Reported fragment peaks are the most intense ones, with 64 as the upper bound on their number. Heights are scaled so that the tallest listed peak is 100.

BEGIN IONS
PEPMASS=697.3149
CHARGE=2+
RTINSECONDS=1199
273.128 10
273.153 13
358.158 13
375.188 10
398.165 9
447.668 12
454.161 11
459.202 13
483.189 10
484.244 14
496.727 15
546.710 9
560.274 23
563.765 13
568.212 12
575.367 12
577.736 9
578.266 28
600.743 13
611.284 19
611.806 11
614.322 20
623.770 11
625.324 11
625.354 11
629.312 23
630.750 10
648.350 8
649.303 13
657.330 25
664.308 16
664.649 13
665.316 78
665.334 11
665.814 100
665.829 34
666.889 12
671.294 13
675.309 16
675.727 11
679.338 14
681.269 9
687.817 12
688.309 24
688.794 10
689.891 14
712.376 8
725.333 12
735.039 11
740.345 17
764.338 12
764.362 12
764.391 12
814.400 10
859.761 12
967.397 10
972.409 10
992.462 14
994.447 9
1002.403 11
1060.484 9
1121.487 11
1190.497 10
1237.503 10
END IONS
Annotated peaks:
- 1237.503: y10
- 740.345: b5
- 1002.403: b7
- 1190.497: b9
- 273.153: y3-18
- 375.188: y4-17
- 665.316: prec-64^2
- 688.309: prec-18^2
- 688.794: prec-17^2
- 665.814: prec-64^2+i
Assignment: RNIY[+79.9663]LM[+15.9949]DTSGK
Chance of being right: 0.90
Modifications: phosphorylation on Y4 and oxidation on M6
Monoisotopic mass: 1392.6109 Da
Intensity explained: 28%
Bonds covered: 4 of 10
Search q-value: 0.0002
Protein match: Replication protein A 70 kDa DNA-binding subunit (RPA1, P27694)
Taxon: Homo sapiens
Observed mass: 1392.615 Da
Order not fixed by the main ion series: N2-L5, M6-D7, T8-S9, G10-K11

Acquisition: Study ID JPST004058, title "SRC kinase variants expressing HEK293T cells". Sample: Homo sapiens. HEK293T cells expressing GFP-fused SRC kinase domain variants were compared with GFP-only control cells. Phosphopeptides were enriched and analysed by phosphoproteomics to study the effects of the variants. Recorded for this sample: strain: HEK293T; material: cell lysate; extract: TiO2 phosphopeptide enrichment. The enzyme used for digestion was trypsin.